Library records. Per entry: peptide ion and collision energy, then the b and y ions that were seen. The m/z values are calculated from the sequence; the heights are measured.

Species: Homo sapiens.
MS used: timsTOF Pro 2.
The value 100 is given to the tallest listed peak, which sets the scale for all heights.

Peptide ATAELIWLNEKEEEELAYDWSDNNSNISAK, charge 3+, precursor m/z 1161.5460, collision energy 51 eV
305.182 [57] y3
373.172 [47] b4
418.266 [37] y4
486.256 [78] b5
599.340 [39] b6
619.341 [25] y6
733.384 [29] y7
764.388 [43] b13²⁺
785.419 [47] b7
847.427 [38] y8
893.431 [37] b15²⁺
898.503 [100] b8
949.973 [49] b16²⁺
962.454 [43] y9
985.491 [32] b17²⁺
1049.486 [39] y10
1067.023 [51] b18²⁺
1141.589 [23] b10
1235.565 [33] y11
1261.092 [65] b21²⁺
1269.684 [26] b11
1350.592 [35] y12
1375.627 [12] b23²⁺
1442.649 [30] y24²⁺
1476.165 [6] b25²⁺

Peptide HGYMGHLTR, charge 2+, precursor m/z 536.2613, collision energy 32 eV
546.213 [65] b5
583.331 [100] y5
683.272 [69] b6
714.372 [34] y6
877.435 [39] y7
934.456 [54] y8

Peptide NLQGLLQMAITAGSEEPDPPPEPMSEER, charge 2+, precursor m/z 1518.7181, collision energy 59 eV
526.298 [79] b5
639.382 [100] b6
748.329 [81] y6
898.482 [52] b8
1082.603 [59] b10
1168.530 [57] y10
1380.610 [67] y12

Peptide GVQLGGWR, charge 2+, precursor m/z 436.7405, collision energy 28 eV
285.156 [75] b3
418.220 [24] y3
475.241 [78] y4
588.325 [40] y5
698.362 [26] b7
716.384 [100] y6

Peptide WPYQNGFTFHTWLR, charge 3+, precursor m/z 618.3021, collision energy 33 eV
288.203 [5] y2
356.698 [63] y5²⁺
447.203 [23] b3
474.282 [49] y3
575.261 [47] b4
575.330 [86] y4
582.801 [54] y9²⁺
639.823 [93] y10²⁺
689.304 [31] b5
690.312 [52] b11²⁺
703.852 [58] y11²⁺
712.389 [60] y5
746.326 [39] b6
783.352 [26] b12²⁺
785.383 [54] y12²⁺
833.910 [100] y13²⁺
859.457 [25] y6
960.505 [36] y7
994.442 [31] b8
1107.573 [42] y8
1164.595 [26] y9
1278.638 [39] y10
1406.696 [73] y11

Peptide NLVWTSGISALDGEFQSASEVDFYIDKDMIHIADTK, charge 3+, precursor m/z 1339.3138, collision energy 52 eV
513.282 [84] b4
614.330 [37] b5
684.367 [48] y6
855.432 [57] y14²⁺
871.467 [100] b8
1027.001 [47] y17²⁺
1070.517 [77] y18²⁺

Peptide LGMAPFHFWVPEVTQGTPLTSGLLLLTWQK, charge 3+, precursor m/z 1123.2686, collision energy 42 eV
562.298 [100] y4
675.382 [57] y5
735.440 [89] y13²⁺
754.370 [7] b7
756.379 [45] b13²⁺
788.466 [46] y6
870.932 [7] b15²⁺
878.504 [55] y16²⁺
899.443 [72] b16²⁺
901.439 [51] b8
929.028 [63] y17²⁺
949.967 [51] b17²⁺
998.493 [97] b18²⁺
1055.035 [7] b19²⁺
1091.609 [59] y20²⁺
1105.559 [17] b20²⁺
1158.688 [25] y10
1186.587 [51] b10
1259.736 [45] y11
1290.670 [49] b24²⁺
1469.873 [31] y13

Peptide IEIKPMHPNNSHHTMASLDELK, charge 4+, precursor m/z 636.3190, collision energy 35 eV
356.218 [81] b3
572.787 [100] y10²⁺
704.383 [77] y6
775.420 [68] y7
847.402 [91] y15²⁺
849.465 [33] b7
906.460 [88] y8
1029.978 [18] y18²⁺
1077.515 [67] b19²⁺
1094.025 [77] y19²⁺

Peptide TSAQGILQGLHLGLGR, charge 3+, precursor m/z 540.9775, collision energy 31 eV
232.140 [52] y2
402.246 [43] y4
411.751 [87] y8²⁺
475.780 [55] y9²⁺
515.330 [43] y5
532.322 [42] y10²⁺
588.864 [50] y11²⁺
610.343 [29] b12²⁺
617.375 [33] y12²⁺
652.389 [60] y6
671.372 [36] b7
681.404 [31] y13²⁺
716.923 [59] y14²⁺
765.473 [40] y7
822.494 [100] y8
950.553 [31] y9
1063.637 [26] y10
1233.743 [10] y12

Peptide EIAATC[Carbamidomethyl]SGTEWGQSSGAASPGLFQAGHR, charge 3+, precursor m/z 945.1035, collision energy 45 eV
312.178 [48] y2
314.171 [32] b3
369.199 [29] y3
491.764 [73] y9²⁺
535.281 [53] y10²⁺
568.295 [59] y5
634.828 [68] y13²⁺
715.363 [26] y6
785.890 [5] y16²⁺
814.400 [23] y17²⁺
885.469 [5] y8
891.388 [47] b9
907.440 [100] y18²⁺
982.522 [30] y9
1020.430 [32] b10
1050.996 [48] y21²⁺
1069.554 [41] y10
1094.512 [42] y22²⁺
1174.527 [51] y23²⁺
1206.510 [28] b11
1268.649 [27] y13
1296.088 [39] y26²⁺